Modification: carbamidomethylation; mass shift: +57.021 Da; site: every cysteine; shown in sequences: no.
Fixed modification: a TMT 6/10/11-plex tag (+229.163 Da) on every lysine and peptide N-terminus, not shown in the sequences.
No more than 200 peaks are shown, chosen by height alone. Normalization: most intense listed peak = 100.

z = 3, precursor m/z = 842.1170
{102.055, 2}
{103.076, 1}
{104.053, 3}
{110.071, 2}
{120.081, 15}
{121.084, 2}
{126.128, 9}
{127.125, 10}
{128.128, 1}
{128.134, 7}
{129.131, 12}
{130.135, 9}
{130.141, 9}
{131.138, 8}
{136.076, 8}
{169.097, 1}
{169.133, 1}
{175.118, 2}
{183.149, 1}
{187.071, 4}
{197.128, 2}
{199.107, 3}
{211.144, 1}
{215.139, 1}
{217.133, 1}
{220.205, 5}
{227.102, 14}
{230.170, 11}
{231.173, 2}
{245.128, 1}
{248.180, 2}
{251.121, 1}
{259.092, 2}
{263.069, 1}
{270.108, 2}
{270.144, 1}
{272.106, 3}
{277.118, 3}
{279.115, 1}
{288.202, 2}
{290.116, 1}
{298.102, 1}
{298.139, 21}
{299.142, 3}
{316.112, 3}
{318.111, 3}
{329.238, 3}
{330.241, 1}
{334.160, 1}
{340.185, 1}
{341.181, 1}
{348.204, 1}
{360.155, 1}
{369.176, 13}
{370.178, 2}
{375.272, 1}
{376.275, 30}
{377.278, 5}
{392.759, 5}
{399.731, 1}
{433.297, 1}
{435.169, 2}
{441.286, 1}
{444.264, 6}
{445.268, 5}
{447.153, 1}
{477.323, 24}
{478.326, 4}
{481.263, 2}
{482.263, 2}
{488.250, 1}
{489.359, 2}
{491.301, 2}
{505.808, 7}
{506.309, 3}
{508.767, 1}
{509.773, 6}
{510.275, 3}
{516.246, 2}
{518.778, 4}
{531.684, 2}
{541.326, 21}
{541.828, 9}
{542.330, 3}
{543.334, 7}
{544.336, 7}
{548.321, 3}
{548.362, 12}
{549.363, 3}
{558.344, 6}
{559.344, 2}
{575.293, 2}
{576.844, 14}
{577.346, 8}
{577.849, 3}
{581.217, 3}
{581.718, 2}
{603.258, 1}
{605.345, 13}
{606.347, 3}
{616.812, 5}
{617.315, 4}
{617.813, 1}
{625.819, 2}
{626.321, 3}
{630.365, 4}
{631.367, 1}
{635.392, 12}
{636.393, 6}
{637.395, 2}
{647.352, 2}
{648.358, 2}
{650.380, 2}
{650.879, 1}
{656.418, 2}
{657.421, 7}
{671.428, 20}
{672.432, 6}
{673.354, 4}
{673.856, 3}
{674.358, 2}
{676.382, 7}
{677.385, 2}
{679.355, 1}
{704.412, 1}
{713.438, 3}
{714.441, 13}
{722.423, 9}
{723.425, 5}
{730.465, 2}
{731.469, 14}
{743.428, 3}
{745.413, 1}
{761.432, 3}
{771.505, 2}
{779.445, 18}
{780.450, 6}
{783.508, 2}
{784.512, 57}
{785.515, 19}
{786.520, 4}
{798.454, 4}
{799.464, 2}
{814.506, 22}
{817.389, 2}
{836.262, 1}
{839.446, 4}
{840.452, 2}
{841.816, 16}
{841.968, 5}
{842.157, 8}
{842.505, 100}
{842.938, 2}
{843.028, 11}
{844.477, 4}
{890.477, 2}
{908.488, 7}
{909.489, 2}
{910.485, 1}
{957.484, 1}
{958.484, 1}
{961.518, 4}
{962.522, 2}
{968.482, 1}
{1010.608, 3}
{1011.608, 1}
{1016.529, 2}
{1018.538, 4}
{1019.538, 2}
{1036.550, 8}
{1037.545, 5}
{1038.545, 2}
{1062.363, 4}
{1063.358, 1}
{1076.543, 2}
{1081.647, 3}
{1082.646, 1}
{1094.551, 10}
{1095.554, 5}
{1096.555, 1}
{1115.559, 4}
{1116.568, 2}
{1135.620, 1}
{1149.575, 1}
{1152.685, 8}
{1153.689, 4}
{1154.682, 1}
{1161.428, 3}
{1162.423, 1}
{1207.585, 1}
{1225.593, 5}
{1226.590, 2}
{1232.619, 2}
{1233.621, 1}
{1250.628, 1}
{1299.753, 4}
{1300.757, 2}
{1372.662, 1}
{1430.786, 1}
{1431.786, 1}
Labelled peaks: 376.275 y1, 477.323 y2, 548.362 y3, 635.392 y4, 722.423 y5, 779.445 y6, 908.488 y7, 1094.551 y9, 1225.593 y10, 1372.662 y11, 558.344 b4, 671.428 b5, 784.512 b6, 1010.608 b8, 1081.647 b9, 1152.685 b10, 1299.753 b11, 1430.786 b12, 704.412 y5-H2O, 761.432 y6-H2O, 890.477 y7-H2O, 1076.543 y9-H2O, 1207.585 y10-H2O, 183.149 LP-CO internal, 187.071 GE internal, 199.107 PE-CO internal, 211.144 LP internal, 227.102 PE internal, 251.121 FM-CO internal, 259.092 EE internal, 279.115 FM internal, 298.102 GEE-H2O internal, 298.139 PEA internal, 316.112 GEE internal, 318.111 MGE internal, 340.185 LPE internal, 369.176 PEAA internal, 447.153 MGEE internal, 516.246 PEAAF internal, 102.055 immonium E, 104.053 immonium M, 120.081 immonium F, 230.170 cleaved tag, 126.128 reporter ion, 127.125 reporter ion, 128.128 reporter ion, 128.134 reporter ion, 129.131 reporter ion, 130.135 reporter ion, 130.141 reporter ion, 131.138 reporter ion, 121.084 immonium F isotope, 231.173 cleaved tag isotope, 299.142 PEA internal isotope, 370.178 PEAA internal isotope, 377.278 y1 isotope, 478.326 y2 isotope, 549.363 y3 isotope, 559.344 b4 isotope, 636.393 y4 isotope, 637.395 y4 2nd isotope, 672.432 b5 isotope, 723.425 y5 isotope, 780.450 y6 isotope, 785.515 b6 isotope, 786.520 b6 2nd isotope, 909.489 y7 isotope, 910.485 y7 2nd isotope, 1011.608 b8 isotope, 1082.646 b9 isotope, 1095.554 y9 isotope, 1096.555 y9 2nd isotope, 1153.689 b10 isotope, 1154.682 b10 2nd isotope, 1226.590 y10 isotope, 1300.757 b11 isotope, 1431.786 b12 isotope
Candidate: SLGAILPEAAFMGEEGSSATK - very high
Modified residues: only the fixed ones
Chemical formula: C105[13C]8H184N24[15N]2O36S
Mass error: -0.2 ppm
Bonds covered: 15 of 20
Observed mass: 2523.329 Da
Residues whose order the peaks leave open: S1-A4, P7-E8, G13-E14

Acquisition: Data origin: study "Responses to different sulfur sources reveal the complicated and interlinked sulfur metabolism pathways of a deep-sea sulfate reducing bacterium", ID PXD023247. The sample was obtained from Oceanidesulfovibrio marinus. Sample details: run type: fraction series; strain: CS1; material: cells. The proteins underwent trypsin digestion. Run on Q Exactive Plus, fragmented with HCD.